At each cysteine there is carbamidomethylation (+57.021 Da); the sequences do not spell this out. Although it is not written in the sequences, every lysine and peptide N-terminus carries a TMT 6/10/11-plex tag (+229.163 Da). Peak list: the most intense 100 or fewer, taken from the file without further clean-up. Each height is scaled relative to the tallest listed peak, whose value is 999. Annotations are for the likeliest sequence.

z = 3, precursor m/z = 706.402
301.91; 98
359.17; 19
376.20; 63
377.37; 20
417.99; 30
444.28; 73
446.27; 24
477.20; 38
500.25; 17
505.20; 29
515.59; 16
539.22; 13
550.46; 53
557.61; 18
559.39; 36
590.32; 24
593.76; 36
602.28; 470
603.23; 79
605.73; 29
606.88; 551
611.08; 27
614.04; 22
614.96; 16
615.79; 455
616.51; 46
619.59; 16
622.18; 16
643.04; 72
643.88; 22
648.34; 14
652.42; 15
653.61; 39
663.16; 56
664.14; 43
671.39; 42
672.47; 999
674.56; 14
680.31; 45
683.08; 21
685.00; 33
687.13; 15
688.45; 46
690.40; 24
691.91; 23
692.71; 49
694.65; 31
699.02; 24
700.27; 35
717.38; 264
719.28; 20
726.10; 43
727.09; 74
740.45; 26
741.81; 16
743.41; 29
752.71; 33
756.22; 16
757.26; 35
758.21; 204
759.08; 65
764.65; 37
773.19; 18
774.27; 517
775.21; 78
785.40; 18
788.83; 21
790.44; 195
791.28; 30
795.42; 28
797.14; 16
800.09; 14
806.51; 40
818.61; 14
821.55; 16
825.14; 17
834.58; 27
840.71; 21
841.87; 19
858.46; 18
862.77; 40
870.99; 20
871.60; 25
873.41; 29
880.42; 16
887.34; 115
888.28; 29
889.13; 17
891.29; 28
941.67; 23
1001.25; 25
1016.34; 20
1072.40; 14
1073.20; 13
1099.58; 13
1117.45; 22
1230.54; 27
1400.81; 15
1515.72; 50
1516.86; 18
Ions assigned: 301.91 = y3^2 | 376.20 = y1 | 377.37 = y1 13C | 505.20 = y2 | 559.39 = b8^2 | 602.28 = y3 | 603.23 = y3 13C | 606.88 = b9-H2O^2 or y9-H2O^2 | 615.79 = y9^2 or b9^2 | 672.47 = b10^2 | 717.38 = y4 | 757.26 = y5-NH3 | 758.21 = b12^2 | 774.27 = y5 | 775.21 = y5 13C | 790.44 = b5 | 791.28 = b5 13C | 887.34 = y6 or b6 | 1016.34 = b7 | 1117.45 = b8 | 1515.72 = b12 | 1516.86 = b12 13C
Proposed peptide: TLAQFPETLLGDPEK
Confidence: confident, 99%
Other possibilities: none
PTMs: only the fixed ones; Explained intensity: 67%; Bond coverage: 8 of 14; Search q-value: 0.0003; From protein: Potassium voltage-gated channel subfamily A member 4 (Kcna4, Q61423); Residues: 194-208; Organism: Mus musculus; Precursor neutral mass: 2116.184 Da; Stretches of unproven order: T1-F5, P6-E7

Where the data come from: Species: Mus musculus. enzyme=trypsin. Ion dissociation was performed by CID. The fragment scans are low resolution (about ±0.5 m/z).